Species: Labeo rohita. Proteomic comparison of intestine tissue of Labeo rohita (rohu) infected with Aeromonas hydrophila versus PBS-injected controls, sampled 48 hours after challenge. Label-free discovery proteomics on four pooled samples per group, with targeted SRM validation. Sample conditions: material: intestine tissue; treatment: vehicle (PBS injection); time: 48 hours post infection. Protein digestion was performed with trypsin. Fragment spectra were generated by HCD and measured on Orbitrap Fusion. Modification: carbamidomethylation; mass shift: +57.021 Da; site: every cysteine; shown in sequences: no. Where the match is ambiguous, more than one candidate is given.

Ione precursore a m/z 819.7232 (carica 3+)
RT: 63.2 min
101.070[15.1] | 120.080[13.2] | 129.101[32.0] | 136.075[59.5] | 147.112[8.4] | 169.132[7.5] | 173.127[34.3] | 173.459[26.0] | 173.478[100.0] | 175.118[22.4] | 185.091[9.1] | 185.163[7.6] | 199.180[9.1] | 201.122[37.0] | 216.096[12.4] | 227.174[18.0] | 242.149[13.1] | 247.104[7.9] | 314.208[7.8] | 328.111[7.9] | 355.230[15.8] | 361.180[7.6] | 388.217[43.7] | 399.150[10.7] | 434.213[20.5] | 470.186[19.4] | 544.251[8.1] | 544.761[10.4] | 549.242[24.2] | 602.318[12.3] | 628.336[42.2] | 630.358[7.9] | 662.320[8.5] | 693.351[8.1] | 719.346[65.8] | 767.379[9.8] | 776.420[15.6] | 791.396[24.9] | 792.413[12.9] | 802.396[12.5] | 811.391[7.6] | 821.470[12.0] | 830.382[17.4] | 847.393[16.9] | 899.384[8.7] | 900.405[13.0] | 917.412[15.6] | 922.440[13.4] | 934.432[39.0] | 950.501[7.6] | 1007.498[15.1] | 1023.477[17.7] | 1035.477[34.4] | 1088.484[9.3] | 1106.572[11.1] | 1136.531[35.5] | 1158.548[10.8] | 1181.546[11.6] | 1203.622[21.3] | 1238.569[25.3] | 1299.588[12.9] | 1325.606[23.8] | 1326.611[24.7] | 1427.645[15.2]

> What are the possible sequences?
ILQSCGGNSIGAYTTSQGIDCVR
Confidence in the match: 0.99
Could also be: none

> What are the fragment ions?
175.118 is y1; 434.213 is y3; 549.242 is y4; 662.320 is y5; 719.346 is y6; 847.393 is y7; 934.432 is y8; 1035.477 is y9; 1136.531 is y10; 1299.588 is y11; 1427.645 is y13; 227.174 is b2; 355.230 is b3; 830.382 is b8; 917.412 is b9; 1158.548 is b12; 899.384 is b9-H2O; 199.180 is a2; 242.149 is int. IGA; 101.070 is imm Q; 136.075 is imm Y

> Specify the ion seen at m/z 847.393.
m/z 847.393: y7, the last 7 residues (QGIDCVR), charge 1+.

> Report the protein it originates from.
alanine transaminase (ROHU_014324, A0A498NUV8), residues 104 to 126.

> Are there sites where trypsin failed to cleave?
It has none.

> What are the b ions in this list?
b2, b3, b8, b9 and b12.